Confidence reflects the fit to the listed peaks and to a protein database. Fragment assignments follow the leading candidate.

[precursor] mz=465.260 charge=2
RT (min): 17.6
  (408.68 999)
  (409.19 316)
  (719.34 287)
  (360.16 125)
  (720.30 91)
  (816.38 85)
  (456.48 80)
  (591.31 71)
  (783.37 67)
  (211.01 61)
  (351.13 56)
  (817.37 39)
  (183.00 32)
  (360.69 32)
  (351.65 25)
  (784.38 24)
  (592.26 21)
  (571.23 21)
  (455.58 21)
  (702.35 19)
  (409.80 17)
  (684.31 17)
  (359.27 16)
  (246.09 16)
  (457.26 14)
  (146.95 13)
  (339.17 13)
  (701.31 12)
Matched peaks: {"359.27": "y3 +IVK", "591.31": "y5 +CE", "719.34": "y6 +Q", "360.16": "y6^2", "816.38": "y7 +P", "408.68": "y7^2", "211.01": "b2 +LP", "339.17": "b3 +Q", "571.23": "b5 +CE", "684.31": "b6 +I", "783.37": "b7 +V", "701.31": "y6-18", "351.13": "y6-18^2", "183.00": "a2", "456.48": "precursor-18^2", "592.26": "y5+i", "720.30": "y6+i", "784.38": "b7+i", "817.37": "y7+i"}
Best match: LPQCEIVK
Probability correct: 99%
Molecular formula: C41H72N10O12S; Backbone bonds with an ion: 6 of 7; Protein's organism: Homo sapiens; Peptide ends: one end was not made by the enzyme

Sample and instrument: The specimen is from Homo sapiens. Proteolytic enzyme: trypsin. Recorded on LTQ Orbitrap Velos. Fragment m/z values are accurate only to about 0.5.